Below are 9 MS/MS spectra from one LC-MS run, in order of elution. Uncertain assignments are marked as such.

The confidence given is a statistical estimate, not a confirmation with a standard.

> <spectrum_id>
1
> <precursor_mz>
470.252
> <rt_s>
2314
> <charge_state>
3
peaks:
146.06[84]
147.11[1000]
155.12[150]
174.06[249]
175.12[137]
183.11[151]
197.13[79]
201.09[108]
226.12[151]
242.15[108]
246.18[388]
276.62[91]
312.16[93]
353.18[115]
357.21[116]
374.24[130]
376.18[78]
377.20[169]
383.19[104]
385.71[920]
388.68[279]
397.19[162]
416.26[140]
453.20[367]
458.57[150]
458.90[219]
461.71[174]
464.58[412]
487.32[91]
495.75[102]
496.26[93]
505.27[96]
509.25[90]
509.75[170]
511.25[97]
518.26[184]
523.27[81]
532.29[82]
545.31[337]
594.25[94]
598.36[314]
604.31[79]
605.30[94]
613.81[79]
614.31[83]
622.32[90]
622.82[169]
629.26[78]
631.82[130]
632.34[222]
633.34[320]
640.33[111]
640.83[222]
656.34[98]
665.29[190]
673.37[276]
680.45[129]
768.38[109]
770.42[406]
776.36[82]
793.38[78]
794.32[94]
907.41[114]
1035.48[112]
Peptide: KAEAQLQELQVK + an aluminium ion in place of three protons (+23.958 Da) (site open)
Assignment confidence: 90%
Precursor neutral mass: 1407.734 Da
Ion assignments:
y1 147.11
y2 246.18
y3 374.24
y4 487.32
y5 640.33
y6 768.38
y8^2 505.27
y10^2 605.30
y11^2 640.83
b8^2 461.71
b9^2 518.26
b11^2 631.82
y3-NH3 357.21
y5-H2O 622.32
y6-NH3^2 376.18
y8-H2O^2 496.26
b2-NH3 183.11
b3-NH3 312.16
b4-NH3 383.19
b5-NH3 511.25
b8-NH3^2 453.20
b9-H2O^2 509.25
b9-NH3^2 509.75
b11-H2O^2 622.82
precursor-NH3^3 464.58
internal-AE 201.09
internal-QL 242.15

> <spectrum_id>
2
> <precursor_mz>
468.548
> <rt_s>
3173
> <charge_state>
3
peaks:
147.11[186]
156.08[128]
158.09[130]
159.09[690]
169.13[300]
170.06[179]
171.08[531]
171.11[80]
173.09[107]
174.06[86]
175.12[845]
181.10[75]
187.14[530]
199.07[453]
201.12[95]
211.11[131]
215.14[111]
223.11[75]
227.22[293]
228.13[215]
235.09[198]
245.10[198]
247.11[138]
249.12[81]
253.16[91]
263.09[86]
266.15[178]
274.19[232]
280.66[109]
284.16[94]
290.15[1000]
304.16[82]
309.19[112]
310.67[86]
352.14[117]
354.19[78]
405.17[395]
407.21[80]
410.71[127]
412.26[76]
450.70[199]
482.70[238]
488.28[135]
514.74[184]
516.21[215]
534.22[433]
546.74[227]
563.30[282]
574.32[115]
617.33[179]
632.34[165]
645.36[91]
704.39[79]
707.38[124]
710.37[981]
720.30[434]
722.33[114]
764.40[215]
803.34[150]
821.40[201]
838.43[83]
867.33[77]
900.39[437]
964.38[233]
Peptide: (+26)-DGIKPM(ox)WEDDR
Assignment confidence: 85%
Monoisotopic mass: 1402.6187 Da
Precursor neutral mass: 1402.622 Da
Ion assignments:
y1 175.12
y2 290.15
y3 405.17
y4 534.22
y5 720.30
y6 867.33
y7 964.38
y7^2 482.70
y8^2 546.74
b2 199.07
y1-NH3 158.09
y4-H2O 516.21
y5-NH3^2 352.14
y6-CH4SO 803.34
y7-CH4SO 900.39
y7-CH4SO^2 450.70
y8-CH4SO^2 514.74
a2 171.08
a3 284.16
internal-GI 171.11
internal-PM(ox) 245.10
immonium W 159.09

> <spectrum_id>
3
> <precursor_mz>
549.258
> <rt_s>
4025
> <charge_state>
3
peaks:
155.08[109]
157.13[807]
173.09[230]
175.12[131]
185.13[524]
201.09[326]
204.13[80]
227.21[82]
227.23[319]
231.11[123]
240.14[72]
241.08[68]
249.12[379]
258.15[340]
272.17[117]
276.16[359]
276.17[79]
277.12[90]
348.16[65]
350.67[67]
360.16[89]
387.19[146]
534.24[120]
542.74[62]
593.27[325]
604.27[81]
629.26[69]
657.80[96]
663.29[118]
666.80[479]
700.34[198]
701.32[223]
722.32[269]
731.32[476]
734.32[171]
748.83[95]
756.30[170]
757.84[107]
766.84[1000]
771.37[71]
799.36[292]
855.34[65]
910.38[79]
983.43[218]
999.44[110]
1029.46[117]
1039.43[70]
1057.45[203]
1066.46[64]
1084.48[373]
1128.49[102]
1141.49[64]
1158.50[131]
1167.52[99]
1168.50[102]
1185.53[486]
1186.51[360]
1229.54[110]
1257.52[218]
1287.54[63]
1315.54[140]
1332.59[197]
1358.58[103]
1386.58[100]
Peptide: none found
Precursor neutral mass: 1644.752 Da

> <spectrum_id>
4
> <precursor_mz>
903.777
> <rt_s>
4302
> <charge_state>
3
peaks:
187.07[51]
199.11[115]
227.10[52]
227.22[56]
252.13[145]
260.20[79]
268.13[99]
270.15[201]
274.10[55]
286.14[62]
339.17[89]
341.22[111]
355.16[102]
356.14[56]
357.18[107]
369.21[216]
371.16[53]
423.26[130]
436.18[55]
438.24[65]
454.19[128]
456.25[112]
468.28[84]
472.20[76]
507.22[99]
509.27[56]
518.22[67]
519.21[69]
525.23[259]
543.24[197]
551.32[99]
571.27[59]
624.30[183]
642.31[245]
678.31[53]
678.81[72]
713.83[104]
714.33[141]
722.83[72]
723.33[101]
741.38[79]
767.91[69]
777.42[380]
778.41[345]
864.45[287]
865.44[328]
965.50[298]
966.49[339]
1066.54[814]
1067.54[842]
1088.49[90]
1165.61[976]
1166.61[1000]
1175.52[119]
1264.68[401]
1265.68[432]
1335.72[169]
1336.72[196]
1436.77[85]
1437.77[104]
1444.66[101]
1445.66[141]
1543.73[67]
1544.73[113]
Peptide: GTETEEVRADSPTAVVTTSPEQ(deam)YIK
Assignment confidence: 70%
Precursor neutral mass: 2708.309 Da
Ion assignments:
y2 260.20
y3 423.26
y6 778.41
y7 865.44
y8 966.49
y9 1067.54
y10 1166.61
y11 1265.68
y12 1336.72
y13 1437.77
y14^2 767.91
b5 518.22
b10 1088.49
b11 1175.52
b14 1444.66
b14^2 722.83
b15 1543.73
b4-H2O 371.16
b13-H2O^2 678.31
b13-NH3^2 678.81
b14-H2O^2 713.83
b14-NH3^2 714.33
internal-ADS 274.10
b14^2 M+1 723.33
b14 M+1 1445.66
b15 M+1 1544.73

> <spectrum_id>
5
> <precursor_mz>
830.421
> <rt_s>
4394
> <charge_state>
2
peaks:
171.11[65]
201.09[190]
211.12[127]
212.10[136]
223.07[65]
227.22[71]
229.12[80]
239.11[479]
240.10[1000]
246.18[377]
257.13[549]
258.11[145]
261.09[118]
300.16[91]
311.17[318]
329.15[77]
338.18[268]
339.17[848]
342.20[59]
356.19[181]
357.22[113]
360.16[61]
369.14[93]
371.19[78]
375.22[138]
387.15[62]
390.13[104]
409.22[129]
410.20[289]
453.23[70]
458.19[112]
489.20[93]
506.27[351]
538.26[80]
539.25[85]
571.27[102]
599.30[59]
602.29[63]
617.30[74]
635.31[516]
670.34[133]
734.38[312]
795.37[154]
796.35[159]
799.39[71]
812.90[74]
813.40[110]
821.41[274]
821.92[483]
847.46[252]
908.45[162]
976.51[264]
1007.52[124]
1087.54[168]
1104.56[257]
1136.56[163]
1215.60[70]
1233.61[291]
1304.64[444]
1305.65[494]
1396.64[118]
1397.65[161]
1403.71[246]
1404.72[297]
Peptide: QQVAEQQ(deam)LVEMEVK
Assignment confidence: 98%
Monoisotopic mass: 1658.8185 Da
Precursor neutral mass: 1658.827 Da
Ion assignments:
y2 246.18
y3 375.22
y4 506.27
y5 635.31
y6 734.38
y7 847.46
y8 976.51
y9 1104.56
y10 1233.61
y11 1304.64
y12 1403.71
b2 257.13
b3 356.19
y3-H2O 357.22
y9-NH3 1087.54
y10-H2O 1215.60
b2-H2O 239.11
b2-NH3 240.10
b3-H2O 338.18
b3-NH3 339.17
b4-H2O 409.22
b4-NH3 410.20
b5-H2O 538.26
b5-NH3 539.25
b7-H2O 795.37
b7-NH3 796.35
b8-H2O 908.45
b9-H2O 1007.52
b10-H2O 1136.56
b12-H2O 1396.64
precursor-H2O^2 821.41
internal-VA 171.11
internal-AE 201.09
internal-VE 229.12
internal-EQ 258.11
internal-EM 261.09
internal-VAE 300.16
internal-AEQ 329.15
internal-Q(deam)LV 342.20
internal-VEM 360.16
internal-EQQ(deam)-H2O 369.14
internal-QQ(deam)L 371.19
internal-EQQ(deam) 387.15
internal-EME 390.13
internal-AEQQ(deam) 458.19
internal-VEME 489.20
precursor-H2O^2 M+1 821.92
y11 M+1 1305.65
b12-H2O M+1 1397.65
y12 M+1 1404.72

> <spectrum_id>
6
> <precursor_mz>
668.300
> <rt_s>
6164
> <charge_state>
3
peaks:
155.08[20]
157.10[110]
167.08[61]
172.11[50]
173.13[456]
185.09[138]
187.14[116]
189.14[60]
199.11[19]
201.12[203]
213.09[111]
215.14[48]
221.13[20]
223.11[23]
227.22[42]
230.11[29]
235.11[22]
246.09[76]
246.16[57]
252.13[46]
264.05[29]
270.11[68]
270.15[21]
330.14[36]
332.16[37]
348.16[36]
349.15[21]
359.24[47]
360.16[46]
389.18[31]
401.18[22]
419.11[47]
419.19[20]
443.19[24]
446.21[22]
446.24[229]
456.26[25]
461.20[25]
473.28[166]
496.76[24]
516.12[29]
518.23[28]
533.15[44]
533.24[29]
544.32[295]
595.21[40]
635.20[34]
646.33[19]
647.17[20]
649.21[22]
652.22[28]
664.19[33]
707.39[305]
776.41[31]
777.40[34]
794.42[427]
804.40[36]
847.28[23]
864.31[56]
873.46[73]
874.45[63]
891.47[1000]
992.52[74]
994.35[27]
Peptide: SLMNC[+45.9877]GPDFTPSYANLGR[+14.0157]
Assignment confidence: 40%
Precursor neutral mass: 2001.878 Da
Ion assignments:
y1 189.14
y2 246.16
y3 359.24
y4 473.28
y5 544.32
y6 707.39
y7 794.42
y8 891.47
y8^2 446.24
y9 992.52
y9^2 496.76
b2 201.12
b3 332.16
b4 446.21
b5 595.21
b6 652.22
b8 864.31
y1-NH3 172.11
y4-NH3 456.26
y7-H2O 776.41
y7-NH3 777.40
y8-H2O 873.46
b6-NH3 635.20
b8-NH3 847.28
b9-NH3 994.35
a2 173.13
internal-GP 155.08
internal-PS-CO 157.10
internal-PS-H2O 167.08
internal-PS 185.09
internal-TP 199.11
internal-PD 213.09
internal-YA 235.11
internal-MN 246.09
internal-NC[+45.9877] 264.05
internal-GPD 270.11
internal-PSY-H2O 330.14
internal-PSY 348.16
internal-YAN 349.15
internal-PDF 360.16
internal-C[+45.9877]GPD 419.11
internal-PSYA 419.19
internal-PDFT 461.20
internal-PSYAN 533.24
internal-PSYANL 646.33

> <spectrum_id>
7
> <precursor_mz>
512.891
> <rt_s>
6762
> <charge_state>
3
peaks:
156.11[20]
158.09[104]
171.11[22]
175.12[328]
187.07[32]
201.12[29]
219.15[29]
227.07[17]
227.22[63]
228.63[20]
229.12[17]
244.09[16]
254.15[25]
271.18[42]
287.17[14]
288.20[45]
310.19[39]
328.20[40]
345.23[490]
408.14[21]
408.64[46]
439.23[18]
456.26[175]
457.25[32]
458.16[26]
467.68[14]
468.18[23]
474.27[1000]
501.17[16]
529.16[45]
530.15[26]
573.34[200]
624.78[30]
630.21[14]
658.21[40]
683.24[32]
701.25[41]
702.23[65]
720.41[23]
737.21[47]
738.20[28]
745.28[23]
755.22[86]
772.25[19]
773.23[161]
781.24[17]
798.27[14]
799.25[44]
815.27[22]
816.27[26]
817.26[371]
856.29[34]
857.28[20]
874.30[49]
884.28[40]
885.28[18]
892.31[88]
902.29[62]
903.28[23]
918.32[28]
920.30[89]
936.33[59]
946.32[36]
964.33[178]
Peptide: DQGTFEDFVEGLR plus an aluminium ion in place of three protons (+23.958 Da), site not determined
Assignment confidence: 90%
Precursor neutral mass: 1535.651 Da
Ion assignments:
y1 175.12
y2 288.20
y3 345.23
y4 474.27
y5 573.34
y5^2 287.17
y6 720.41
b2 244.09
b6 702.23
b7 817.26
b8 964.33
y1-NH3 158.09
y2-NH3 271.18
y3-NH3 328.20
y4-H2O 456.26
y4-NH3 457.25
y4-H2O^2 228.63
b2-NH3 227.07
b7-H2O 799.25
b8-H2O 946.32
a8 936.33
internal-GL 171.11
internal-EG 187.07
internal-VE-CO 201.12
internal-VE 229.12

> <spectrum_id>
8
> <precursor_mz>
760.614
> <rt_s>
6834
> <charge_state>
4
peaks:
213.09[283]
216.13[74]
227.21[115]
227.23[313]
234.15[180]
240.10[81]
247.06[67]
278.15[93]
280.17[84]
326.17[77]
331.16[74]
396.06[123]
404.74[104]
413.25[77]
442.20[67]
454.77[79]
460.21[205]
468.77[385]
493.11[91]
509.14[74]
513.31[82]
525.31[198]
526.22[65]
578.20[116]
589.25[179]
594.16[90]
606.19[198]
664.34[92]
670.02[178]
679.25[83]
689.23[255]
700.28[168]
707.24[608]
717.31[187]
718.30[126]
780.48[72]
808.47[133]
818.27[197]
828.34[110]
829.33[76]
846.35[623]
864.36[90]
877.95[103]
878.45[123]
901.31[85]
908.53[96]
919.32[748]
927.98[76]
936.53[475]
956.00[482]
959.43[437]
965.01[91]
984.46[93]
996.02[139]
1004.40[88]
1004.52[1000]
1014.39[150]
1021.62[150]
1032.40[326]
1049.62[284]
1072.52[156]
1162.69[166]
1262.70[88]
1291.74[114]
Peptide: TPPC[+45.9877]C[+45.9877]LPDIPGVTRPSLQIIEQEED[-18.0106]SK
Assignment confidence: 25%
Close rivals: TPPC[+45.9877]C[+45.9877]LPDIPGVTRPSLQIIEQEE[-18.0106]DSK [5%]; TPPC[+45.9877]C[+45.9877]LPDIPGVTRPSLQIIEQEEDS[-18.0106]K [5%]
The fragments leave the site open.
Precursor neutral mass: 3038.427 Da
Ion assignments (best match):
y2 234.15
y3 331.16
y4 460.21
y5 589.25
y6 717.31
y7 846.35
y8 959.43
y9 1072.52
y15^2 877.95
y17^2 956.00
y18^2 1004.52
y18^3 670.02
b5 594.16
b6 707.24
b8 919.32
b9 1032.40
b18^2 984.46
y2-H2O 216.13
y4-H2O 442.20
y6-NH3 700.28
y7-H2O 828.34
y7-NH3 829.33
y18-NH3^2 996.02
b3-H2O 278.15
b6-H2O 689.23
b8-H2O 901.31
b9-H2O 1014.39
a6 679.25
internal-PD 213.09
internal-PC[+45.9877] 247.06
internal-LPD 326.17
internal-PC[+45.9877]C[+45.9877] 396.06
internal-PPC[+45.9877]C[+45.9877] 493.11
internal-PC[+45.9877]C[+45.9877]L 509.14
internal-PPC[+45.9877]C[+45.9877]L 606.19
y15^2 M+1 878.45

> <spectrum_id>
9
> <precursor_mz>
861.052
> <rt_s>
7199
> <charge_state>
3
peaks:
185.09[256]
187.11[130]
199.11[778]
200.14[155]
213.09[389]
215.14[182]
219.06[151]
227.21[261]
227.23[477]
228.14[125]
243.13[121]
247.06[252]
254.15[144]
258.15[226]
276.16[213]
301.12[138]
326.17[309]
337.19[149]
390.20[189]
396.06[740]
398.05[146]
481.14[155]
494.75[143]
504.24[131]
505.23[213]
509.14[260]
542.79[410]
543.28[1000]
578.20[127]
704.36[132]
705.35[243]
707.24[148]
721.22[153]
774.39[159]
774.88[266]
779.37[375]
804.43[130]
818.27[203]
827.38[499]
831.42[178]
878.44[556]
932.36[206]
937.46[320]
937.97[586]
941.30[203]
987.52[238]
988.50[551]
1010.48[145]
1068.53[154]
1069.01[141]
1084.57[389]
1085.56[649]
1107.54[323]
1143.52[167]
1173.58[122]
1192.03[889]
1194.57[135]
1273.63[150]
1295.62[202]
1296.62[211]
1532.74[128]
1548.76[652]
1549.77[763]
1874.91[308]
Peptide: unknown
Precursor neutral mass: 2580.134 Da

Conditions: The sample originates from Danio rerio. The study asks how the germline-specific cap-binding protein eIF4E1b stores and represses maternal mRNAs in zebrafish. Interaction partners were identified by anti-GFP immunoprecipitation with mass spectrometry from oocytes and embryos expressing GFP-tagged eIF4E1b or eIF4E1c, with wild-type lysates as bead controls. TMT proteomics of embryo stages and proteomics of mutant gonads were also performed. Enzyme used for proteolysis: trypsin. MS2 fragmentation method: HCD.